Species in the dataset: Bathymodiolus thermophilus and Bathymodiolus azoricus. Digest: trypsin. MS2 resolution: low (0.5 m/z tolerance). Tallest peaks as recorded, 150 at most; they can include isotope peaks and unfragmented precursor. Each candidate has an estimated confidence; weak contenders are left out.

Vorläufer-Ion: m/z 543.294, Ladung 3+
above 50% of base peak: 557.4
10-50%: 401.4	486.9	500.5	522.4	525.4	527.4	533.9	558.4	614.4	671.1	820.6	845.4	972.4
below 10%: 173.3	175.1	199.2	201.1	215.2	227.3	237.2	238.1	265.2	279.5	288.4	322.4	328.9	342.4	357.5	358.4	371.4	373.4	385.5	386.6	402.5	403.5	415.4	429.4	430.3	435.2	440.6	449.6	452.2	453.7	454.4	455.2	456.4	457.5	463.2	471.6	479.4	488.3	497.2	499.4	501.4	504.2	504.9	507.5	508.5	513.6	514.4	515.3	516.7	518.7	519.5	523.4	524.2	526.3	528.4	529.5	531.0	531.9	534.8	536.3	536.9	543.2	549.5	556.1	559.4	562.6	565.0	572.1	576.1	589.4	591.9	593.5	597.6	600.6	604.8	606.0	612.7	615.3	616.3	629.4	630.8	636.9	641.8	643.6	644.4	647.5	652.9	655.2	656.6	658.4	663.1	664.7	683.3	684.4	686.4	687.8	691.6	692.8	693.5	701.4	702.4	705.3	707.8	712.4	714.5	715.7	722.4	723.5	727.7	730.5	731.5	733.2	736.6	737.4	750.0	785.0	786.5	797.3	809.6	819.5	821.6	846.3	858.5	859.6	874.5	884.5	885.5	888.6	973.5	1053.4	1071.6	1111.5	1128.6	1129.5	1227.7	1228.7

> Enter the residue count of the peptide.
16 residues long.

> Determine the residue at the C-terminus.
Residue: arginine (R).

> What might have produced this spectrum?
{"LLDSGEAGDNVGVLLR": "very high, 99%"}

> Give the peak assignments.
ion	m/z
y1	175.1
a2	199.2
b2	227.3
y2	288.4
b3	342.4
y3	401.4
y3 13C	402.5
b4	429.4
b4 13C	430.3
b10(2+)	486.9
y4	500.5
y4 13C	501.4
y10(2+)	507.5
b11-H2O(2+)	527.4
y5	557.4
y5 13C	558.4
b12(2+)	565.0
b13(2+)	614.4
y6	656.6
b14(2+)	671.1
b7	686.4
y14(2+)	701.4
b9	858.5
b9 13C	859.6
y8	885.5
b10	972.4
b10 13C	973.5
b12	1128.6
b12 13C	1129.5

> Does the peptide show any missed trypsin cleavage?
Zero.